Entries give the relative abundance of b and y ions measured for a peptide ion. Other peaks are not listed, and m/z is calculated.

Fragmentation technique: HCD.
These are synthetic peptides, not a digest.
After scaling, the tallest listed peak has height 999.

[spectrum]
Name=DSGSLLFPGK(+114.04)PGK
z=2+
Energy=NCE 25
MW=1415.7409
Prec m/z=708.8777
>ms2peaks
147.11 -> 10 [y1]
203.07 -> 20 [b2]
204.13 -> 10 [y2]
260.09 -> 10 [b3]
301.19 -> 270 [y3]
347.12 -> 90 [b4]
422.74 -> 10 [y7++]
460.20 -> 140 [b5]
535.82 -> 10 [y9++]
543.32 -> 20 [y4]
573.29 -> 240 [b6]
600.35 -> 40 [y5]
607.85 -> 20 [y11++]
651.36 -> 10 [y12++]
697.40 -> 999 [y6]
720.36 -> 170 [b7]
844.47 -> 529 [y7]
957.55 -> 250 [y8]
1070.64 -> 60 [y9]
1116.57 -> 70 [b10]

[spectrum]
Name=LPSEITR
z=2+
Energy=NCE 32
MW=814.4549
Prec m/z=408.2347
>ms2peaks
175.12 -> 60 [y1]
211.14 -> 40 [b2]
276.17 -> 40 [y2]
351.69 -> 649 [y6++]
389.25 -> 130 [y3]
427.22 -> 20 [b4]
518.29 -> 220 [y4]
605.33 -> 999 [y5]
702.38 -> 440 [y6]

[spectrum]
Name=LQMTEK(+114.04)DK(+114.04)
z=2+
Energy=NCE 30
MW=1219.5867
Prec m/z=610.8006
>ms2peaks
242.15 -> 999 [b2]
261.16 -> 190 [y1]
373.19 -> 70 [b3]
376.18 -> 190 [y2]
474.24 -> 40 [b4]
554.26 -> 60 [y7++]
618.32 -> 280 [y3]
747.36 -> 150 [y4]
848.41 -> 460 [y5]
960.45 -> 50 [b7]
979.45 -> 989 [y6]

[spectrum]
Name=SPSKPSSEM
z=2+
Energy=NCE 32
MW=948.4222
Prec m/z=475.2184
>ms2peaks
150.06 -> 999 [y1]
185.09 -> 569 [b2]
272.12 -> 170 [b3]
279.10 -> 30 [y2]
336.17 -> 30 [b7++]
366.13 -> 40 [y3]
400.22 -> 210 [b4]
400.69 -> 40 [b8++]
431.70 -> 559 [y8++]
550.22 -> 739 [y5]
584.30 -> 100 [b6]
671.34 -> 200 [b7]
678.31 -> 130 [y6]
765.34 -> 629 [y7]
800.38 -> 200 [b8]
862.40 -> 70 [y8]